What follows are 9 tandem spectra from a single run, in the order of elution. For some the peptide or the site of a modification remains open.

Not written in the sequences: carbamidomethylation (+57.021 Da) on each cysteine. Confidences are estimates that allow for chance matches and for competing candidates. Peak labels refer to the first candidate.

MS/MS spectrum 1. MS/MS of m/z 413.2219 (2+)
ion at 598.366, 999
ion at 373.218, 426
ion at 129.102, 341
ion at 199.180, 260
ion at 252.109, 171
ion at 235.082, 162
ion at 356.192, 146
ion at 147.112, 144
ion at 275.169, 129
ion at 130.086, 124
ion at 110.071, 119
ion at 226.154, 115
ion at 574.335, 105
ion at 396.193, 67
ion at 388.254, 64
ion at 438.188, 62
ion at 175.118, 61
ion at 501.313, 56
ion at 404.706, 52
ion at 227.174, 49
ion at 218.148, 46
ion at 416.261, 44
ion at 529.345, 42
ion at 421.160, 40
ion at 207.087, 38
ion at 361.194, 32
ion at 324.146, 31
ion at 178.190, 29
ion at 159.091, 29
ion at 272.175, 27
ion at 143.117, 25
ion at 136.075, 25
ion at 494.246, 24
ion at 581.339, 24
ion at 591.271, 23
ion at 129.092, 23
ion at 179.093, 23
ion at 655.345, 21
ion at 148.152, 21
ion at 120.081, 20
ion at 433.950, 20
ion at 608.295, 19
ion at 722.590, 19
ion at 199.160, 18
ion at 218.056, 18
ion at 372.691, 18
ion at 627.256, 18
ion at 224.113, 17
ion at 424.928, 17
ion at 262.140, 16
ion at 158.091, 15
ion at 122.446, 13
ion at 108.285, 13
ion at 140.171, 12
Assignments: y1 147.112; y2 218.148; y3 275.169; y4 388.254; y5 574.335; b2 252.109; b3 438.188; b5 608.295; y1-H2O 129.102; y1-NH3 130.086; b2-NH3 235.082; b3-NH3 421.160; b5-NH3 591.271; a2 224.113; p-NH3 2+ 404.706; int HWIG 494.246; Imm-H 110.071; Imm-W 159.091
Likeliest peptide: NHWIGAK
Confidence: 99%
Runners-up: none in contention
Theoretical neutral mass: 824.4293 Da; Precursor error: -0.1 ppm; Intensity explained: 37%; Bonds covered: 5 of 6; Measured neutral mass: 824.429 Da

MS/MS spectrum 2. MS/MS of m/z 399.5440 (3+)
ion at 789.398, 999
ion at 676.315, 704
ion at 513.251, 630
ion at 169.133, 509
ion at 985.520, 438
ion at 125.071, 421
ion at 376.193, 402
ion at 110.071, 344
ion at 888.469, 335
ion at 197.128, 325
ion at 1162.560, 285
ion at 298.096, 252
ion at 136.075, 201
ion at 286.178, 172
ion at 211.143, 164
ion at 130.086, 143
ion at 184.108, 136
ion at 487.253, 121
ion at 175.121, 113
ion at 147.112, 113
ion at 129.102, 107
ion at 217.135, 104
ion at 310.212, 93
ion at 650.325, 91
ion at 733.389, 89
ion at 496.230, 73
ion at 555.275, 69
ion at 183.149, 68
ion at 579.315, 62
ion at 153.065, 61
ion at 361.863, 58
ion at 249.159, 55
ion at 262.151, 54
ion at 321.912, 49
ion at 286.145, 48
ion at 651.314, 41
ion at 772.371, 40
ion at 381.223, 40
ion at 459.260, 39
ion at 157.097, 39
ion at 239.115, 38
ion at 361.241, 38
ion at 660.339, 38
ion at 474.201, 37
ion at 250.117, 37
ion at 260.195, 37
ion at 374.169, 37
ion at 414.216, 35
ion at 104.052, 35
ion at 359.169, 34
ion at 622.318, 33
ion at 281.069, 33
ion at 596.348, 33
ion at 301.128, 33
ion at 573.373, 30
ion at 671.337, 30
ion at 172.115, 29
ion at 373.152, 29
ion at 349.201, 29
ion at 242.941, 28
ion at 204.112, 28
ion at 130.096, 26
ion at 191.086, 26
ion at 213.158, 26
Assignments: y1 175.121; y2 262.151; y3 376.193; y4 513.251; y5 676.315; y6 789.398; y7 888.469; y8 985.520; y3-NH3 359.169; y4-NH3 496.230; y6-NH3 772.371; a2 184.108; int PV-CO 169.133; int PV 197.128; int VL 213.158; int YH 301.128; int PVL 310.212; int LYH 414.216; Imm-H 110.071; Imm-Y 136.075
Likeliest peptide: NPPVLYHNSR
Confidence: 99%
Runners-up: none in contention
Theoretical neutral mass: 1195.6098 Da; Precursor error: +0.3 ppm; Intensity explained: 62%; Bonds covered: 8 of 9; Measured neutral mass: 1195.610 Da

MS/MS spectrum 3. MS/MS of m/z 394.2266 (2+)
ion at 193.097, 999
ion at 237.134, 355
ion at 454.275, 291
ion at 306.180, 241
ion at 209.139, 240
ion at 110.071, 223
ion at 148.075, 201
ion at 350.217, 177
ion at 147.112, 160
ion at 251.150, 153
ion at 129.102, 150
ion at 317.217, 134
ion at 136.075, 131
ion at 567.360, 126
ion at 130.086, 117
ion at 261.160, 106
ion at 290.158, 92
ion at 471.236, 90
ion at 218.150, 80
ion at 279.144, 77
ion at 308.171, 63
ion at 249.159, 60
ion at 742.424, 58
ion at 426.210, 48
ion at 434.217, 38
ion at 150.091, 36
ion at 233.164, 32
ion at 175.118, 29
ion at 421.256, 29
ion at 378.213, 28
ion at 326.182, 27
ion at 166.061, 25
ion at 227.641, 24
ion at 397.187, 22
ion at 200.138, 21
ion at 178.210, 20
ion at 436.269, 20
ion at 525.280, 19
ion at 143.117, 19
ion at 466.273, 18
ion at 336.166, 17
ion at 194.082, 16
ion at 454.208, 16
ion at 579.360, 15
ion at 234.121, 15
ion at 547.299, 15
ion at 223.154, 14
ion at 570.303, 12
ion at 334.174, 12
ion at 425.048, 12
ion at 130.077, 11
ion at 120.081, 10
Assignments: no ion series assigned
Likeliest peptide: no confident match
Measured neutral mass: 786.439 Da

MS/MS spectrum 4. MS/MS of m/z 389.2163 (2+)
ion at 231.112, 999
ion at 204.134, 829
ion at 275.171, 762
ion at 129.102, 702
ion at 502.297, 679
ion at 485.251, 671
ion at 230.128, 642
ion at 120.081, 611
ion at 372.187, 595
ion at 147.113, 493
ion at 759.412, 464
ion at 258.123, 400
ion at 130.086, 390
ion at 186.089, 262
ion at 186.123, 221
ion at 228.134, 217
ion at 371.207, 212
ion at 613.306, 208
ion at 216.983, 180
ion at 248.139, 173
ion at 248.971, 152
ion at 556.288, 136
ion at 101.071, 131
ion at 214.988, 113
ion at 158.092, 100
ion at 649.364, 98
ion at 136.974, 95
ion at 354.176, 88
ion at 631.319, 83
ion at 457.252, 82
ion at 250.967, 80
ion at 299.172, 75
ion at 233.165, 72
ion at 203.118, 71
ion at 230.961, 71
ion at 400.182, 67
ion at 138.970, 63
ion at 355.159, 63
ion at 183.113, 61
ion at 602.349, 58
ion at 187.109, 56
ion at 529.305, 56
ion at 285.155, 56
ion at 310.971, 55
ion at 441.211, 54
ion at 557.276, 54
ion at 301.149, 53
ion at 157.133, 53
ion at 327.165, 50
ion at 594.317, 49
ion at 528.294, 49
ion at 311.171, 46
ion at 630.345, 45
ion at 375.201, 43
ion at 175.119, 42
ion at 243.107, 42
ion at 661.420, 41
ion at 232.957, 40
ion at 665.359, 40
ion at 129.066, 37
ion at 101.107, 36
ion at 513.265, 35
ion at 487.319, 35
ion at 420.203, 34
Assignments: y1 147.113; y2 204.134; y3 275.171; y5 502.297; y6 649.364; b6 631.319; y1-H2O 129.102; y1-NH3 130.086; y2-H2O 186.123; y2-NH3 187.109; b2-H2O 258.123; b3-H2O 371.207; b3-NH3 372.187; b4-H2O 485.251; b5-H2O 556.288; b5-NH3 557.276; b6-H2O 613.306; a1 101.071; a2 248.139; int AG 129.066; int LN 228.134; int NAG 243.107; int LNA 299.172; int FLN 375.201; Imm-K 101.107; Imm-F 120.081
Likeliest peptide: QFLNAGK
Confidence: 80%
Runners-up: none in contention
Measured neutral mass: 776.418 Da

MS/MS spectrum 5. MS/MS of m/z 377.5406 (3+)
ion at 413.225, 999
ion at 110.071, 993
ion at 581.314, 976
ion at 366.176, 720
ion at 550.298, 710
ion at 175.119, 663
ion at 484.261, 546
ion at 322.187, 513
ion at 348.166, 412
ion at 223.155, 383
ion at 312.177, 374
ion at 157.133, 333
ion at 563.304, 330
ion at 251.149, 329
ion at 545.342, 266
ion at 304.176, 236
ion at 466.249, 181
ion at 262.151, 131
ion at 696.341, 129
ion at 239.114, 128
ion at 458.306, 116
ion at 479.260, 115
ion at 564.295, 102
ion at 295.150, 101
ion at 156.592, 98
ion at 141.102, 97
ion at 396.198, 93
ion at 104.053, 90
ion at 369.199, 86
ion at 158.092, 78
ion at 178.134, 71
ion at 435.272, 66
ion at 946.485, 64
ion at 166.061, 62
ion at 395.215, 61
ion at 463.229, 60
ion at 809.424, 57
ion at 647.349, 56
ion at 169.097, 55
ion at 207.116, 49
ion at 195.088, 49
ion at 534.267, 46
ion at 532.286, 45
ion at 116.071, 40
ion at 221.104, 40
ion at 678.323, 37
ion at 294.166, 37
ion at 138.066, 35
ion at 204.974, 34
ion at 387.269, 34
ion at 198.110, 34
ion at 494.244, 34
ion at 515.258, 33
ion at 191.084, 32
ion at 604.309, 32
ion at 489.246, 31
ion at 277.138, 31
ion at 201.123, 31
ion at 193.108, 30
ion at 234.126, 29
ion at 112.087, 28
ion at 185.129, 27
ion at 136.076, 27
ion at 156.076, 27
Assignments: no ion series assigned
Likeliest peptide: not identified
Measured neutral mass: 1129.600 Da

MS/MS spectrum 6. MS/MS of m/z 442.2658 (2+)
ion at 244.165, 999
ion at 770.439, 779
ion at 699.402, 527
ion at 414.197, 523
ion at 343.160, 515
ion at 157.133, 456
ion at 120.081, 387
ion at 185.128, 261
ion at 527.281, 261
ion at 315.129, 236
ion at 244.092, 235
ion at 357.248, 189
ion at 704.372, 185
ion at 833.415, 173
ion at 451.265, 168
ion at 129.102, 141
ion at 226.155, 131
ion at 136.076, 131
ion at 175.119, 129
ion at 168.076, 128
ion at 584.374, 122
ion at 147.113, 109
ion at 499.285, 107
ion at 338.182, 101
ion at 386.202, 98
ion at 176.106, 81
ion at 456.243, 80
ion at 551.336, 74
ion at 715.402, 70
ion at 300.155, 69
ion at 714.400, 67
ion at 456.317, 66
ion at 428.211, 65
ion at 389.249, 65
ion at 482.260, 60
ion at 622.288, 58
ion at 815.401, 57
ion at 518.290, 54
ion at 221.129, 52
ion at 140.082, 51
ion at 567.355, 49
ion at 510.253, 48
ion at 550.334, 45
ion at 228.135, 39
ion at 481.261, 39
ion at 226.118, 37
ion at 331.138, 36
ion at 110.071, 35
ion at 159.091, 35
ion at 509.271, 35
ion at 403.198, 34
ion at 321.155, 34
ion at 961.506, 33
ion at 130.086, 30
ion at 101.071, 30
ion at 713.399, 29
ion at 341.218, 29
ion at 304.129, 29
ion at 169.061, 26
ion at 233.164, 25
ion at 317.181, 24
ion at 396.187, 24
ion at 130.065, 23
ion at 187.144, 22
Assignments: y1 147.113; y2 244.165; y3 357.248; y4 456.317; y5 584.374; y6 699.402; y7 770.439; b2 185.128; b3 300.155; b4 428.211; b5 527.281; y1-H2O 129.102; y1-NH3 130.086; y2-H2O 226.155; b5-H2O 509.271; b5-NH3 510.253; a2 157.133; a5 499.285; int QV 228.135; int DQ 244.092; int ADQ 315.129; int QVI 341.218; int DQV 343.160; int ADQV 414.197; int DQVI 456.243; Imm-Q 101.071
Likeliest peptide: IADQVIPK
Confidence: 99%
Runners-up: none in contention
Theoretical neutral mass: 882.5175 Da; Precursor error: -0.5 ppm; Intensity explained: 69%; Bonds covered: 7 of 7; Measured neutral mass: 882.517 Da

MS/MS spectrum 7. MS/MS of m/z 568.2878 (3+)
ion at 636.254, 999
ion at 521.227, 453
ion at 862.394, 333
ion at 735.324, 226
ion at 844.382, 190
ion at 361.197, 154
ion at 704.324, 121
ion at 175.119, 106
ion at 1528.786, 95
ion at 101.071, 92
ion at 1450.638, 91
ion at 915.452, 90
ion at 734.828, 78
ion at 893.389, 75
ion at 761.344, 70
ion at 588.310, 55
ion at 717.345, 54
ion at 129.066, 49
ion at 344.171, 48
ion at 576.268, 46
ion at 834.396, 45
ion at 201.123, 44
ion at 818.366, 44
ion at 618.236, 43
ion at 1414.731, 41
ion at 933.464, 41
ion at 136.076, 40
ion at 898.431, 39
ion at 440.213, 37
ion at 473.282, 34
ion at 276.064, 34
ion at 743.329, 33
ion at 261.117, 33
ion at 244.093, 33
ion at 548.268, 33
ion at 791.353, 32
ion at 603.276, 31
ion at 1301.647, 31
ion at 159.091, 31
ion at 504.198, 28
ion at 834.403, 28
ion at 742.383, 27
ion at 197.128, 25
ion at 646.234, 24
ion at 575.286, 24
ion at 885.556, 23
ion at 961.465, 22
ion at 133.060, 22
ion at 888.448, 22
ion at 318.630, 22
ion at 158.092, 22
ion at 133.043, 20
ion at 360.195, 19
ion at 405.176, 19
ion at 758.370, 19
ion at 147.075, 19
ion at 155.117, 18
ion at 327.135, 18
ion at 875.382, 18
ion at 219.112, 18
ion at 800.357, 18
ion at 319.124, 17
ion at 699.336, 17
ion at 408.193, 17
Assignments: y1 175.119; y3 360.195; y4 473.282; y5 588.310; y6 717.345; y8 961.465; y11 1301.647; y12 1414.731; y13 1528.786; b7 742.383; y1-NH3 158.092; y6-H2O 699.336; a2 147.075; a3 261.117
Likeliest peptide: SSNIRPSPFEDLNAR
Confidence: 90%
Runners-up: none in contention
Theoretical neutral mass: 1701.8434 Da; Precursor error: -1.1 ppm; Intensity explained: 12%; Bonds covered: 9 of 14; Measured neutral mass: 1701.842 Da

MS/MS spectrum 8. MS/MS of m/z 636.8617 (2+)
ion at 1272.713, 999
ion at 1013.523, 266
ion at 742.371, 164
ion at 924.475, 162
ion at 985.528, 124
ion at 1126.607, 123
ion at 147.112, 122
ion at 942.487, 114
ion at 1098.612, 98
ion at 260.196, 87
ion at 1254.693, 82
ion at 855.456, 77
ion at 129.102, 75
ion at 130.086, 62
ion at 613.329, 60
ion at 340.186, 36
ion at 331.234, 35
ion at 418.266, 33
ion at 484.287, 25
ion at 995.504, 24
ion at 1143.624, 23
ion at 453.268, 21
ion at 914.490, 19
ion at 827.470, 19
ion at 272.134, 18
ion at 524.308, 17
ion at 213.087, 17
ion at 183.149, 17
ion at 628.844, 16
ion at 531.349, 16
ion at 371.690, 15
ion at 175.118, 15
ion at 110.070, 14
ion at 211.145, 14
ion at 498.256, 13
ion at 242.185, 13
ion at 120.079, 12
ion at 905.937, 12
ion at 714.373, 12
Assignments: y1 147.112; y2 260.196; y3 331.234; y4 418.266; y5 531.349; b2 272.134; b4 484.287; b5 613.329; b6 742.371; b6 2+ 371.690; b7 855.456; b8 942.487; b9 1013.523; b10 1126.607; y1-H2O 129.102; y1-NH3 130.086; y2-H2O 242.185; y10-H2O 1098.612; b8-H2O 924.475; b9-H2O 995.504; b9-H2O 2+ 498.256; a6 714.373; a8 914.490; a9 985.528; p 1272.713
Likeliest peptide: RDIVEELSALK
Confidence: 99%
Runners-up: none in contention
Theoretical neutral mass: 1271.7085 Da; Precursor error: +0.3 ppm; Intensity explained: 90%; Bonds covered: 8 of 10; Measured neutral mass: 1271.709 Da

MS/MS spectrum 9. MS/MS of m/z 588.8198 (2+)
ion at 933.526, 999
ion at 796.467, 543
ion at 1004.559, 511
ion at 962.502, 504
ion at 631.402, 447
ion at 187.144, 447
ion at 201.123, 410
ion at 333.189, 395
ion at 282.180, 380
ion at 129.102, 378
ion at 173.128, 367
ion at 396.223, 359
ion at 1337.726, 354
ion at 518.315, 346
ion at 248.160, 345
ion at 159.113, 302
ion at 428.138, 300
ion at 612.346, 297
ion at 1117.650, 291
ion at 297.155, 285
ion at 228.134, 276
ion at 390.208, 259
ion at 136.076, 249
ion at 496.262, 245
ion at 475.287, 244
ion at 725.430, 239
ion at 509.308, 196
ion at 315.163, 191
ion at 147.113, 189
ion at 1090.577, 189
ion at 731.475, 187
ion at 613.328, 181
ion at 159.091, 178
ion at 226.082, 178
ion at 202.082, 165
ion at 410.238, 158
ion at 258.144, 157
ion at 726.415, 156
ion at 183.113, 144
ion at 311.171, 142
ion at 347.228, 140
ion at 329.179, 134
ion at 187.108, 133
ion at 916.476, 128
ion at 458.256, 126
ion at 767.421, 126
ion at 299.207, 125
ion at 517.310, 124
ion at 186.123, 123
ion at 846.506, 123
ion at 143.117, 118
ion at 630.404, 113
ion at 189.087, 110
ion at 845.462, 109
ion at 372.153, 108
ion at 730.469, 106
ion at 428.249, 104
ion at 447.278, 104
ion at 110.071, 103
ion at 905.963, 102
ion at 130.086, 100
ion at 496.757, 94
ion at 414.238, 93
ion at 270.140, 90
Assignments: no ion series assigned
Likeliest peptide: unidentified
Measured neutral mass: 1175.625 Da

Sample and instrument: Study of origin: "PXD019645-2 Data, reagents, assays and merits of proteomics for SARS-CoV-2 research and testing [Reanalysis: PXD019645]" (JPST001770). The digest was prepared with trypsin. Measurements were performed with Orbitrap Fusion Lumos as the instrument.